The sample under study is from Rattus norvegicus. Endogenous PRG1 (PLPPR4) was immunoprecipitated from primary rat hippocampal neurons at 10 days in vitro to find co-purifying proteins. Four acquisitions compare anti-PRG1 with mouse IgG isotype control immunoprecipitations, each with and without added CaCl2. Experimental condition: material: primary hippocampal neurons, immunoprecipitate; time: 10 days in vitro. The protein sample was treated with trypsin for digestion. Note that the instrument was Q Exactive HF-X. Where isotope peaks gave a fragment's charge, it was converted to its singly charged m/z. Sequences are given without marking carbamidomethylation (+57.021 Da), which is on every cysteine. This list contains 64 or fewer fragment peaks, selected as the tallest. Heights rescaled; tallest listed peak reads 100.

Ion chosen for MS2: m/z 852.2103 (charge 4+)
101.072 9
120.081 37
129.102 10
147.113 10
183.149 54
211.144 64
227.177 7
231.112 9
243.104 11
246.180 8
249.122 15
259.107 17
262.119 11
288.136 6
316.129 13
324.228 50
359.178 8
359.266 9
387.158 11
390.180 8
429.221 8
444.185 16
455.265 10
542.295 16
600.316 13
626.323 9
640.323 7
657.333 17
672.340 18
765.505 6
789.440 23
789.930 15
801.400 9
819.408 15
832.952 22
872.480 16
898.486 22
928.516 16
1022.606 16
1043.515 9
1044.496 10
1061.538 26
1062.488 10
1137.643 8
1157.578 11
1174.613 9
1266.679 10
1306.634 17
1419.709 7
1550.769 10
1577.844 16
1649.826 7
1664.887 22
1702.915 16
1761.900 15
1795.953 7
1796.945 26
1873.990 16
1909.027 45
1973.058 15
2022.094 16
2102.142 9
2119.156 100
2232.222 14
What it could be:
1. EFGAGPLFNQILPLLMSPTLEDQERHLLVK 0.99
Modifications: none
Chemical formula: C156H249N39O44S
Calculated mass: 3404.8166 Da
Bonds covered: 16 of 29
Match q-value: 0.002
Organism: Rattus norvegicus
Identified fragments:
101.072 9 imm Q
120.081 37 imm F
129.102 10 y1-H2O
147.113 10 y1
183.149 54 int. PL-CO
211.144 64 int. PL
227.177 7 int. IL
231.112 9 n/a
243.104 11 n/a
246.180 8 y2
249.122 15 a2
259.107 17 b2-H2O
262.119 11 int. FN
288.136 6 n/a
316.129 13 b3-H2O
324.228 50 int. ILP
359.178 8 n/a
359.266 9 y3
387.158 11 n/a
390.180 8 int. FNQ
429.221 8 n/a
444.185 16 b5-H2O
455.265 10 n/a
542.295 16 n/a
600.316 13 int. PLFNQ
626.323 9 n/a
640.323 7 n/a
657.333 17 n/a
672.340 18 b7
765.505 6 y6
789.440 23 y13^2
789.930 15 n/a
801.400 9 b8-H2O
819.408 15 b8
832.952 22 y14^2
872.480 16 n/a
898.486 22 y15^2
928.516 16 n/a
1022.606 16 y8
1043.515 9 b10-H2O
1044.496 10 b10-NH3
1061.538 26 n/a
1062.488 10 n/a
1137.643 8 y9
1157.578 11 b11-NH3
1174.613 9 b11
1266.679 10 y10
1306.634 17 n/a
1419.709 7 n/a
1550.769 10 n/a
1577.844 16 y13
1649.826 7 n/a
1664.887 22 y14
1702.915 16 n/a
1761.900 15 n/a
1795.953 7 y15
1796.945 26 n/a
1873.990 16 n/a
1909.027 45 y16
1973.058 15 n/a
2022.094 16 y17
2102.142 9 y18-NH3
2119.156 100 y18
2232.222 14 y19